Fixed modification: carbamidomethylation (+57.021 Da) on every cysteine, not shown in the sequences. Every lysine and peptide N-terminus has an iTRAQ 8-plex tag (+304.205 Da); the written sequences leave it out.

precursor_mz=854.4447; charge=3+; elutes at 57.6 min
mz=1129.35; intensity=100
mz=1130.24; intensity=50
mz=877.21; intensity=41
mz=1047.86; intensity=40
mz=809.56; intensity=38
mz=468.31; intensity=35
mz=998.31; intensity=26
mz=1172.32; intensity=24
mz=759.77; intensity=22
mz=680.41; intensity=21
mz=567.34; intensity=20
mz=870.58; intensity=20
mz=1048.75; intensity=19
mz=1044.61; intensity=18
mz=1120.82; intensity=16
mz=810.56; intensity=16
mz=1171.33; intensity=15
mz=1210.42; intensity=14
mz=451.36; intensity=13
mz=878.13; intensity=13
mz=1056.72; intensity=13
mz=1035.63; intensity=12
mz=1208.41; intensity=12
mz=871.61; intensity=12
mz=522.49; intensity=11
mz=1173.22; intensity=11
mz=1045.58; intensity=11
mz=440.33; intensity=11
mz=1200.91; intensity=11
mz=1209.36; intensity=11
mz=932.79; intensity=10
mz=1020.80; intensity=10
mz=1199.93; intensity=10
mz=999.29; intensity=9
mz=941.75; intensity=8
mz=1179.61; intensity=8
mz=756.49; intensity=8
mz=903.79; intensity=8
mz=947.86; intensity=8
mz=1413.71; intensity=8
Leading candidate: YVLEPEISFTADNSFAK + a sodium ion in place of a proton (+21.982 Da) (site open)
Conf.: 0.90
Explained peaks: 451.36 y(1); 522.49 y(2); 756.49 y(4); 870.58 y(5); 1179.61 y(8); 1413.71 y(10); 877.21 y(13)++; 941.75 y(14)++; 998.31 y(15)++; 1047.86 y(16)++; 468.31 b(1); 567.34 b(2); 680.41 b(3); 809.56 b(4); 1035.63 b(6); 903.79 b(13)++; 1020.80 b(15)++; 440.33 a(1); 810.56 b(4) isotope; 871.61 y(5) isotope

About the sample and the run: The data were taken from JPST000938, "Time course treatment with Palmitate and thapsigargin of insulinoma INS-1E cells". The sample under study is from Rattus rattus. Recorded for this sample: material: INS-1E insulinoma cells; strain: INS-1E. Enzymatic digestion was performed using trypsin. Acquisition details: instrument LTQ Orbitrap Velos, fragmentation CID. Expect fragment mass errors of up to 0.5 m/z.